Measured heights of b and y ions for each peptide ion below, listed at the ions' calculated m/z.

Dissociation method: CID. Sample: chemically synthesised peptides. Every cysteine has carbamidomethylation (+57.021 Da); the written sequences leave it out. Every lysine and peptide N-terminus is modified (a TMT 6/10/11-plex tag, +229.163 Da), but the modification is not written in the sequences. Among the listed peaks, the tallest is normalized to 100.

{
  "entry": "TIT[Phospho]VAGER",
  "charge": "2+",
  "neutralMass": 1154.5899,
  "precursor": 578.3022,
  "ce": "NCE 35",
  "ms2": [
  {"m_z": 531.289, "int": 100.0, "ann": "y5+"},
  {"m_z": 432.220, "int": 28.0, "ann": "y4+"},
  {"m_z": 361.183, "int": 17.0, "ann": "y3+"},
  {"m_z": 795.422, "int": 16.0, "ann": "b5+"},
  {"m_z": 175.119, "int": 10.0, "ann": "y1+"},
  {"m_z": 981.486, "int": 10.0, "ann": "b7+"},
  {"m_z": 444.302, "int": 7.0, "ann": "b2+"},
  {"m_z": 724.384, "int": 5.0, "ann": "b4+"},
  {"m_z": 331.218, "int": 4.0, "ann": "b1+"},
  {"m_z": 304.162, "int": 3.0, "ann": "y2+"},
  {"m_z": 625.316, "int": 3.0, "ann": "b3+"},
  {"m_z": 852.443, "int": 3.0, "ann": "b6+"},
  {"m_z": 712.303, "int": 2.0, "ann": "y6+"},
  {"m_z": 825.387, "int": 2.0, "ann": "y7+"}
]
}

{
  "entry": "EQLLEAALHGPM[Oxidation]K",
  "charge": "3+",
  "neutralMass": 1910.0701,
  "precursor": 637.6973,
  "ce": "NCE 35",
  "ms2": [
  {"m_z": 677.385, "int": 100.0, "ann": "y4+"},
  {"m_z": 1097.640, "int": 86.4, "ann": "b8+"},
  {"m_z": 617.853, "int": 59.1, "ann": "b9++"},
  {"m_z": 984.556, "int": 59.1, "ann": "b7+"},
  {"m_z": 407.726, "int": 54.5, "ann": "y5++"},
  {"m_z": 376.276, "int": 50.0, "ann": "y1+"},
  {"m_z": 620.364, "int": 50.0, "ann": "y3+"},
  {"m_z": 646.364, "int": 45.5, "ann": "b10++"},
  {"m_z": 842.482, "int": 31.8, "ann": "b5+"},
  {"m_z": 814.444, "int": 22.7, "ann": "y5+"},
  {"m_z": 339.196, "int": 18.2, "ann": "y4++"},
  {"m_z": 535.305, "int": 18.2, "ann": "y8++"},
  {"m_z": 600.355, "int": 18.2, "ann": "b3+"},
  {"m_z": 913.519, "int": 18.2, "ann": "b6+"},
  {"m_z": 713.440, "int": 13.6, "ann": "b4+"},
  {"m_z": 310.686, "int": 4.5, "ann": "y3++"},
  {"m_z": 359.213, "int": 4.5, "ann": "b1+"},
  {"m_z": 523.311, "int": 4.5, "ann": "y2+"},
  {"m_z": 768.408, "int": 4.5, "ann": "b12++"},
  {"m_z": 776.940, "int": 4.5, "ann": "y12++"},
  {"m_z": 1069.603, "int": 4.5, "ann": "y8+"}
]
}

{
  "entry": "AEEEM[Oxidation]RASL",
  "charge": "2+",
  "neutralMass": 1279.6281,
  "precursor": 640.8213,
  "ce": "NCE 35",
  "ms2": [
  {"m_z": 688.335, "int": 100.0, "ann": "b4+"},
  {"m_z": 593.308, "int": 54.0, "ann": "y5+"},
  {"m_z": 559.292, "int": 39.0, "ann": "b3+"},
  {"m_z": 575.274, "int": 30.0, "ann": "b8++"},
  {"m_z": 430.250, "int": 22.0, "ann": "b2+"},
  {"m_z": 496.239, "int": 21.0, "ann": "b6++"},
  {"m_z": 531.758, "int": 19.0, "ann": "b7++"},
  {"m_z": 722.350, "int": 17.0, "ann": "y6+"},
  {"m_z": 851.393, "int": 15.0, "ann": "y7+"},
  {"m_z": 490.721, "int": 9.0, "ann": "y8++"},
  {"m_z": 980.435, "int": 9.0, "ann": "y8+"},
  {"m_z": 835.370, "int": 7.0, "ann": "b5+"},
  {"m_z": 301.207, "int": 6.0, "ann": "b1+"},
  {"m_z": 446.272, "int": 5.0, "ann": "y4+"},
  {"m_z": 1062.509, "int": 3.0, "ann": "b7+"},
  {"m_z": 219.134, "int": 2.0, "ann": "y2+"}
]
}

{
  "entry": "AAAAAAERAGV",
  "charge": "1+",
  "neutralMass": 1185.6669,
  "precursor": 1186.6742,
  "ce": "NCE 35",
  "ms2": [
  {"m_z": 785.435, "int": 100.0, "ann": "b7+"},
  {"m_z": 585.356, "int": 96.0, "ann": "b5+"},
  {"m_z": 656.393, "int": 82.0, "ann": "b6+"},
  {"m_z": 514.319, "int": 79.0, "ann": "b4+"},
  {"m_z": 941.537, "int": 79.0, "ann": "b8+"},
  {"m_z": 443.282, "int": 49.0, "ann": "b3+"},
  {"m_z": 1012.574, "int": 32.0, "ann": "b9+"},
  {"m_z": 1069.595, "int": 25.0, "ann": "b10+"},
  {"m_z": 402.246, "int": 24.0, "ann": "y4+"},
  {"m_z": 372.244, "int": 23.0, "ann": "b2+"},
  {"m_z": 815.437, "int": 13.0, "ann": "y9+"},
  {"m_z": 886.474, "int": 13.0, "ann": "y10+"},
  {"m_z": 744.400, "int": 12.0, "ann": "y8+"},
  {"m_z": 673.363, "int": 11.0, "ann": "y7+"},
  {"m_z": 602.326, "int": 9.0, "ann": "y6+"},
  {"m_z": 531.289, "int": 4.0, "ann": "y5+"}
]
}